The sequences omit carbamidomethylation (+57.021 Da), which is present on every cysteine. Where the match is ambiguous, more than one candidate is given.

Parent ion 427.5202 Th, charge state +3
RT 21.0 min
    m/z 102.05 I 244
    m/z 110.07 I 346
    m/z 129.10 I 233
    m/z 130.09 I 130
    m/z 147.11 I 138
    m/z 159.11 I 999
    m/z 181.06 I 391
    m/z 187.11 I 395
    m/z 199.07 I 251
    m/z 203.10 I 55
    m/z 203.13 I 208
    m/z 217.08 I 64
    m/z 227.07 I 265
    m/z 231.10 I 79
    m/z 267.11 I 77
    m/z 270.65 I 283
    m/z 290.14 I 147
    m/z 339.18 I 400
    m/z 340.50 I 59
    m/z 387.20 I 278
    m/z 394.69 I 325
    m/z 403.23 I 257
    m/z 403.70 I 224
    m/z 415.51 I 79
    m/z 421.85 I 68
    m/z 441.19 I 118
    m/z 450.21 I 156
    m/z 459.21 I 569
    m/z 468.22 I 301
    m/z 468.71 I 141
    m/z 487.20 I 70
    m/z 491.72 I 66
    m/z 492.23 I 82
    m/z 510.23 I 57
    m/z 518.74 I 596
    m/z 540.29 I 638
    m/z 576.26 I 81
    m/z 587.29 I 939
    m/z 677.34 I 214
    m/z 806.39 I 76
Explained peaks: y2 290.14, y3 403.23, y4 540.29, y4^2+ 270.65, y5 677.34, y5^2+ 339.18, y6 806.39, y6^2+ 403.70, y7^2+ 468.22, y8^2+ 518.74, y9^2+ 576.26, y6-18^2+ 394.69, y7-18^2+ 459.21, b2-18 227.07, b8-18^2+ 487.20, a1 102.05, a2 217.08, TE-28 internal 203.10, TE internal 231.10, EH internal 267.11, imm. H 110.07
Proposed sequence: EDTEEHHLRD (confidence 99%)
Modifications: none
Monoisotopic mass: 1279.5429 Da
Precursor mass error: -3.2 ppm
Precursor neutral mass: 1279.539 Da
Stretches of unproven order: R9-D10

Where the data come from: The sample analysed here came from Homo sapiens. Which fragmentation method? HCD.